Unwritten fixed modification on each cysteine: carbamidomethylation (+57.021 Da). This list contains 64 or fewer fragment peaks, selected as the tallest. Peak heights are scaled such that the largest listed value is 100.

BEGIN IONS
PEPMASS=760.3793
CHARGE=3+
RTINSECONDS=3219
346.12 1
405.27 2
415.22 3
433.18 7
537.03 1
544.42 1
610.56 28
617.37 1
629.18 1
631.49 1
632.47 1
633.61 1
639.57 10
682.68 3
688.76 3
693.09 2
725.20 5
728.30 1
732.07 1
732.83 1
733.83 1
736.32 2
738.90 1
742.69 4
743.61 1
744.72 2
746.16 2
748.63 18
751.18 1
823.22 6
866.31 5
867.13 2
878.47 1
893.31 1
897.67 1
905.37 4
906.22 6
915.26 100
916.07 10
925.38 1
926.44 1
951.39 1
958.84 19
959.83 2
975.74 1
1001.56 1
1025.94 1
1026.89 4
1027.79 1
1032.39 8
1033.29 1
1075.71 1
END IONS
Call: none found
Observed mass: 2278.116 Da

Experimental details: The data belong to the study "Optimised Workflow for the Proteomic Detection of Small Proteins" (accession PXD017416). Material from Bacillus subtilis subsp. subtilis str. 168 was analysed. Experimental condition: strain: 168 trp+; material: cells (intracellular proteins); extract: Lys-C digest; method: LTQ Orbitrap Elite, CID. The fragments were produced by CID. Fragment m/z values are accurate only to about 0.5.